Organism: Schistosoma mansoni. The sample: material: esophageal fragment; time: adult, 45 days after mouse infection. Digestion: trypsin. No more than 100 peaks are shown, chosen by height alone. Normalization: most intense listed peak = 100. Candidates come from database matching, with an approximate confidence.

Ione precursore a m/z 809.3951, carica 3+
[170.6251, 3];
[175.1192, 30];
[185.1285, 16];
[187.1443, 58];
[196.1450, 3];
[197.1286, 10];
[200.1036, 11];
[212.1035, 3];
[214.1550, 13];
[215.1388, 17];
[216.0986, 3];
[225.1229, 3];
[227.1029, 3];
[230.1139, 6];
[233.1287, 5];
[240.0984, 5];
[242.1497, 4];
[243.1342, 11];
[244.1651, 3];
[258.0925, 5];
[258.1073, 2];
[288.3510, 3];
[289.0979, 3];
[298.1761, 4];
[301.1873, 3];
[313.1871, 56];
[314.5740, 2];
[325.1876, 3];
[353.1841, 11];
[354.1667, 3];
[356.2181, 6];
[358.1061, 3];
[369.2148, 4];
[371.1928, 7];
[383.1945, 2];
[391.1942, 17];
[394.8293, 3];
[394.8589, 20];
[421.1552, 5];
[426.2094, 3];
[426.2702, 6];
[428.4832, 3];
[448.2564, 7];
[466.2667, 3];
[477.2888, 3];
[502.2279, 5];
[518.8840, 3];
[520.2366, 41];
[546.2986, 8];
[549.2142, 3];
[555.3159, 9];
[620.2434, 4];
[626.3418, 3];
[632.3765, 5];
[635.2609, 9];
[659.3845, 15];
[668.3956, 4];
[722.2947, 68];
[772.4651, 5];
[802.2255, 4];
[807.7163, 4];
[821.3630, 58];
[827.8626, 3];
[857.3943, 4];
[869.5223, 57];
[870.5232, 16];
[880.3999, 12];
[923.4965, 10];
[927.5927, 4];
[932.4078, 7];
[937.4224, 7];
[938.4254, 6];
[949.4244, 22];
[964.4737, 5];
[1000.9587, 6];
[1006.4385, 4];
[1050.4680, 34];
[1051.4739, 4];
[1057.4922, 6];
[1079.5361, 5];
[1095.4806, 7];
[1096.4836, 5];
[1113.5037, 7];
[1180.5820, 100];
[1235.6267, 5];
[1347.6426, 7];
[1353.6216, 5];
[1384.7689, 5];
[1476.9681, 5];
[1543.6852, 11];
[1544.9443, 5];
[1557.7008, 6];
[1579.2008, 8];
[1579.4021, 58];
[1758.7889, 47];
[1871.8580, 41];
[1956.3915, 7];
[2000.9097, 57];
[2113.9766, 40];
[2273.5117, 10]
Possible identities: unidentified
Neutral mass: 2425.163 Da